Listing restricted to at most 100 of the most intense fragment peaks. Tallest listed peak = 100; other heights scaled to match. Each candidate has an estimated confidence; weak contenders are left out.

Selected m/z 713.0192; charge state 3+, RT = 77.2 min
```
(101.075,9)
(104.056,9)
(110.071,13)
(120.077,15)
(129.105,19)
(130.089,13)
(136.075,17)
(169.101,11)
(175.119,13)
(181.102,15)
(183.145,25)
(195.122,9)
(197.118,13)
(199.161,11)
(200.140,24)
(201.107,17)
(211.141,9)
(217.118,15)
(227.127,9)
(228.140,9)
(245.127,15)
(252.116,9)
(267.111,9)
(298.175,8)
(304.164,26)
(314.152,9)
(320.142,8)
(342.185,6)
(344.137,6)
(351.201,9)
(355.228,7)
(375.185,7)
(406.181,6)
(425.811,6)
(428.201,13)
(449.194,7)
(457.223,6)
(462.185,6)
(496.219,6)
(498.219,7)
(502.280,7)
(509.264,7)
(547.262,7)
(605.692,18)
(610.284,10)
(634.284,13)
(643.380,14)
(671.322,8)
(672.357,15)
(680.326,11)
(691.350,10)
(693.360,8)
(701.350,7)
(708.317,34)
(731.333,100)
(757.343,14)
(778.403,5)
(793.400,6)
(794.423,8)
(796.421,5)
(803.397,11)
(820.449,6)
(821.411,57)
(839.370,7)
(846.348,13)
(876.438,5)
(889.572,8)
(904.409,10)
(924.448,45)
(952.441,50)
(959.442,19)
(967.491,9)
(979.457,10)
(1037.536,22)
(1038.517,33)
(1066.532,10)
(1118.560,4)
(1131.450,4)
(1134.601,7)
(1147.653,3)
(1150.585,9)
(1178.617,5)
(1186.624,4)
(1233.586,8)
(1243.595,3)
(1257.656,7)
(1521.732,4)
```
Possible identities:
1. MRQYELMIILDPSQDER (99%)
PTMs: none; Calculated monoisotopic mass: 2136.0344 Da; Error: +0.7 ppm; Explained intensity: 37%; Bond coverage: 9 of 16; Protein: Small ribosomal subunit protein bS6 (rpsF, Q8NLF9); Location: 1-17; Order not shown by the fragments: M1-E5, S13-D15
Fragment assignments:
- y1, 175.12
- y2, 304.16
- y5, 634.28
- y6, 731.33
- y7, 846.35
- y8, 959.44
- b5, 708.32
- b6, 821.41
- b7, 952.44
- b9, 1178.62
- b6-H2O, 803.40
- a5, 680.33
- a7, 924.45
- imm Y, 136.08

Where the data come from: The biological material was derived from Corynebacterium glutamicum ATCC 13032. Conditions of this sample: strain: ATCC 13032; genotype: wild type; material: cells; medium: glucose minimal medium; time: late exponential phase; treatment: regular iron; dose: 36 µM iron. Proteins were subjected to digestion with trypsin. The measurements were made on TripleTOF 6600.